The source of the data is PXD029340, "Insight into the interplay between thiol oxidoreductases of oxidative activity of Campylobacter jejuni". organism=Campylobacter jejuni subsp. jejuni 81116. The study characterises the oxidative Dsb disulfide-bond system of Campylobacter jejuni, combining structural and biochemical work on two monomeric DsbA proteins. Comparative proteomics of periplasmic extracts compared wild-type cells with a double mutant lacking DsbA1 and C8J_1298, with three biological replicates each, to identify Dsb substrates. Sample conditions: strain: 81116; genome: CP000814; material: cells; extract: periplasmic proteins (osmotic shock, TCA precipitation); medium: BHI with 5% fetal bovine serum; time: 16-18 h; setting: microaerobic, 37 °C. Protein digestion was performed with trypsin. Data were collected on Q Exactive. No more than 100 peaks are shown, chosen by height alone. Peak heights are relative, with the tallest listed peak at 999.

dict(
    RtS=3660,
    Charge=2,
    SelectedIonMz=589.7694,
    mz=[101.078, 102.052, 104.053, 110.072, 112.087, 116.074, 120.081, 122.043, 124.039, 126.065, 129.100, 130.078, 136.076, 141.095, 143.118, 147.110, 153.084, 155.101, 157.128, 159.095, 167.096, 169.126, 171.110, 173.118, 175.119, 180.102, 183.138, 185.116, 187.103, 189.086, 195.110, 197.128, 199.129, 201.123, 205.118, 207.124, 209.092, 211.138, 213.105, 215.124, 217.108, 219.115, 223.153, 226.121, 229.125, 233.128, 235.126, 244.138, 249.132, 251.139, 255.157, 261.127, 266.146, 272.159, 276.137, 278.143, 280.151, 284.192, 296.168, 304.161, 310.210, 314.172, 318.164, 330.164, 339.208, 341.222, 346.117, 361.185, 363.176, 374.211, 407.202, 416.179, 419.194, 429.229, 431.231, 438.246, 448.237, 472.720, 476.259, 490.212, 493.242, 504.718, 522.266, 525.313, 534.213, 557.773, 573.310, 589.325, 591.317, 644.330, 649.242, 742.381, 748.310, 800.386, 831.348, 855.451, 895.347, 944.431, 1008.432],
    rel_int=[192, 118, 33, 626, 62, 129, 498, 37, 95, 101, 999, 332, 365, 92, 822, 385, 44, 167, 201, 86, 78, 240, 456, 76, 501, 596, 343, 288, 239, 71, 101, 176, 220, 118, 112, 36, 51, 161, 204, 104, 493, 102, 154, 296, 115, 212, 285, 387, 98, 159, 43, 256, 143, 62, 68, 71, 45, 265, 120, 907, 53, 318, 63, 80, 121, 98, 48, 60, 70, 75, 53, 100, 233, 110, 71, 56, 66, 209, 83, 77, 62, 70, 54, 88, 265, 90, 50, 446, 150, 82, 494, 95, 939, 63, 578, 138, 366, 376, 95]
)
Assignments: 175.119 y1, 304.161 y2, 419.194 y3, 534.213 y4, 649.242 y5, 748.310 y6, 895.347 y7, 1008.432 y8, 504.718 y8^2, 171.110 b2, 431.231 b4, 831.348 y7-64, 944.431 y8-64, 472.720 y8-64^2, 143.118 a2, 557.773 p-64^2, 374.211 ILM[Oxidation] internal, 104.053 M immonium, 112.087 R-17 immonium
Top candidate: GILM[Oxidation]VDDDER
Confidence: almost certain
Modified residues: oxidation on M4 | Calculated mass: 1177.5285 Da | Mass error: -3.6 ppm | Matched intensity: 33% | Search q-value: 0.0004 | Neutral mass: 1177.524 Da | Stretches of unproven order: G1-I2